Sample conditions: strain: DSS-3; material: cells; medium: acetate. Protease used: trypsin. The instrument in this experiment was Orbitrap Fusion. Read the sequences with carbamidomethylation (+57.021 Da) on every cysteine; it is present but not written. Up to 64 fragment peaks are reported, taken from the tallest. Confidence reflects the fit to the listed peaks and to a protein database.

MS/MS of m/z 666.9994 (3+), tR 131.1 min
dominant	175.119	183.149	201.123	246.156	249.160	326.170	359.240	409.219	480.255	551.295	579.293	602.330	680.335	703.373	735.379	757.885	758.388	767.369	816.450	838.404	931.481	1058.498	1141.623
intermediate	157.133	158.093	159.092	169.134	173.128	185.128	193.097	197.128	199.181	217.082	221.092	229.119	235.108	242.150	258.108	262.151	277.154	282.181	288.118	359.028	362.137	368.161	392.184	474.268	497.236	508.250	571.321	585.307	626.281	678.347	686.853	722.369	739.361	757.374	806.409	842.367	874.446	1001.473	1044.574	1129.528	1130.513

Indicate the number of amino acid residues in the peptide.
It contains 20 residues.

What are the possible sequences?
* LSVADAAELAGYASEAAFSR [0.99]

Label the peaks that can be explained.
175.119 y1, 262.151 y2, 409.219 y3, 480.255 y4, 551.295 y5, 680.335 y6, 767.369 y7, 838.404 y8, 1001.473 y9, 1058.498 y10, 1129.528 y11, 201.123 b2, 757.374 b8, 158.093 y1-NH3, 282.181 b3-H2O, 739.361 b8-H2O, 173.128 a2, 242.150 int(LAG), 258.108 int(ADA), 288.118 int(ASE)
Looks chimeric with: LYDTYGFPLDLTQDALR, charge 3, m/z 667.67; its peaks: 277.154 b2, 359.240 y3, 392.184 b3, 474.268 y4, 602.330 y5, 703.373 y6, 931.481 y8, 1044.574 y9, 1141.623 y10